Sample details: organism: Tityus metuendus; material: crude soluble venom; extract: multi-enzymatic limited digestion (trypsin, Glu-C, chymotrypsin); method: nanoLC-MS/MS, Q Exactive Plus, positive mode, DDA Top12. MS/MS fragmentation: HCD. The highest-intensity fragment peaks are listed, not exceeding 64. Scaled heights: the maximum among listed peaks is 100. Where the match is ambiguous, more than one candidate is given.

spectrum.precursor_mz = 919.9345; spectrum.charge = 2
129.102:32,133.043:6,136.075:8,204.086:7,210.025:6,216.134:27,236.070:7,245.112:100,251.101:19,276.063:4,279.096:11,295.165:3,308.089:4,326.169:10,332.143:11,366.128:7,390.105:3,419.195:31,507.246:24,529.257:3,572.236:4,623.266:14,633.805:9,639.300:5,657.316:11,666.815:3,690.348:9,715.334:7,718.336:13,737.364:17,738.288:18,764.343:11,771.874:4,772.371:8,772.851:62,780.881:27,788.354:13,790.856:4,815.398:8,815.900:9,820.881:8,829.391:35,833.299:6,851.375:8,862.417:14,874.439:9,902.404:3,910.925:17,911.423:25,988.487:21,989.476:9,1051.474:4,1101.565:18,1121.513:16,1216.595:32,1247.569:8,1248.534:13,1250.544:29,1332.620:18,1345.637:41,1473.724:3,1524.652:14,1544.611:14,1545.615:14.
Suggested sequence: DYSKEDINRPNPDLY - almost certain, 99%
Molecular formula: C80H119N21O29
Mass error: +3.4 ppm
Share of listed intensity explained: 58%
Bond coverage: 13 of 14
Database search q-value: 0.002
Measured neutral mass: 1837.854 Da
Assignments:
  295.165 y(2)
  507.246 y(4)
  718.336 y(6)
  874.439 y(7)
  988.487 y(8)
  1101.565 y(9)
  1216.595 y(10)
  1345.637 y(11)
  1473.724 y(12)
  737.364 y(12)++
  780.881 y(13)++
  862.417 y(14)++
  279.096 b(2)
  366.128 b(3)
  623.266 b(5)
  738.288 b(6)
  851.375 b(7)
  1121.513 b(9)
  1332.620 b(11)
  666.815 b(11)++
  715.334 b(12)++
  772.851 b(13)++
  829.391 b(14)++
  771.874 y(13)-H2O++
  772.371 y(13)-NH3++
  764.343 b(13)-NH3++
  820.881 b(14)-NH3++
  251.101 a(2)
  910.925 precursor-H2O++
  911.423 precursor-NH3++
  216.134 internal SK
  326.169 internal PDL
  136.075 imm Y